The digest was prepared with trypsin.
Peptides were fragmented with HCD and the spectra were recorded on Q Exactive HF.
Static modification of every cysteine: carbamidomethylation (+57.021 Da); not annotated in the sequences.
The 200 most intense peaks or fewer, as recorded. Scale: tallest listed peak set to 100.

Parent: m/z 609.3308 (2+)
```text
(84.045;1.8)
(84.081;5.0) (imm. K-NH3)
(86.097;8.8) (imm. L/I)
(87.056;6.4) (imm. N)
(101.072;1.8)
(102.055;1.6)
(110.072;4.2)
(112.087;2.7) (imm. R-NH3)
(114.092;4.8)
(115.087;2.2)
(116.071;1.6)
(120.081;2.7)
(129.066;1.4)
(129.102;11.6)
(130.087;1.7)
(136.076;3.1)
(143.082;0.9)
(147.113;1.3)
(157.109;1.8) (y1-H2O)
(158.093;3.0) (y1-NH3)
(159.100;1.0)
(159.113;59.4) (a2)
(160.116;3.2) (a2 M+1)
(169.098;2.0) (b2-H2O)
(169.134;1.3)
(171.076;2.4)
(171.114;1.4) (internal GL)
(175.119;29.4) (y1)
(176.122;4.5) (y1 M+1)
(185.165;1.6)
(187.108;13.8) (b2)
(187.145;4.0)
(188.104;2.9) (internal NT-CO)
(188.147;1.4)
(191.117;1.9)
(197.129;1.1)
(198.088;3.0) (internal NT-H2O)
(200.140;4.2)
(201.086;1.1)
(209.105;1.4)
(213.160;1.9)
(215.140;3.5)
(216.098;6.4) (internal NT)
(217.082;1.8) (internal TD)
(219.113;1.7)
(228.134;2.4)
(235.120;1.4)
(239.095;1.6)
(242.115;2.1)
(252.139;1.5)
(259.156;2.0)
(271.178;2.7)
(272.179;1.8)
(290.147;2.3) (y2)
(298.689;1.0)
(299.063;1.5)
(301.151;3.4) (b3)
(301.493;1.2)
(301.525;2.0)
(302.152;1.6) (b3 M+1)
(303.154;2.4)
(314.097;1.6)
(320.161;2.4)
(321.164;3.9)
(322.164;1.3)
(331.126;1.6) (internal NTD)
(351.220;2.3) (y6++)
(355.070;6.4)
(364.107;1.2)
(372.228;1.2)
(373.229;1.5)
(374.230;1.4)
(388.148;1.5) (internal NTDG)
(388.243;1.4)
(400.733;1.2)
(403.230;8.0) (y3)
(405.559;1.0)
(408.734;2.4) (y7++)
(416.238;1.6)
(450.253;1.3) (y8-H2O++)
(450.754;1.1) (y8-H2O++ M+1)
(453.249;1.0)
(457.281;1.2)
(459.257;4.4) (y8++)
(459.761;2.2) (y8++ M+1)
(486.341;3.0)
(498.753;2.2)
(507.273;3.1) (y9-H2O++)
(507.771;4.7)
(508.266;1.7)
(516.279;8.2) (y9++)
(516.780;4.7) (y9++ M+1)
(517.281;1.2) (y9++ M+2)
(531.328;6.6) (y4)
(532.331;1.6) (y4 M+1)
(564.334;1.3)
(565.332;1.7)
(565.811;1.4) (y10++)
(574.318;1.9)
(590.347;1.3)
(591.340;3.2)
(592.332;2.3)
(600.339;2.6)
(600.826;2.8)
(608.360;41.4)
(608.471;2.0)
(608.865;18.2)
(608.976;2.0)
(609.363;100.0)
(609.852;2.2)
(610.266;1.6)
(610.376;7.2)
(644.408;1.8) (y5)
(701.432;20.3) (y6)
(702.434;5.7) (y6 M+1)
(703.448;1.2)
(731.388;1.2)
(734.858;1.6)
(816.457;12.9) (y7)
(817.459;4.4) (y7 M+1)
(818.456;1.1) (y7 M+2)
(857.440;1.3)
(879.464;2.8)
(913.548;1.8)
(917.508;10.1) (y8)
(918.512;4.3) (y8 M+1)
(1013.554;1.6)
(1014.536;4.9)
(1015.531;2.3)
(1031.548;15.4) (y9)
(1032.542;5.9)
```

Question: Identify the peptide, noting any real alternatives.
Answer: {"SVNTDGLKLDR": 0.99}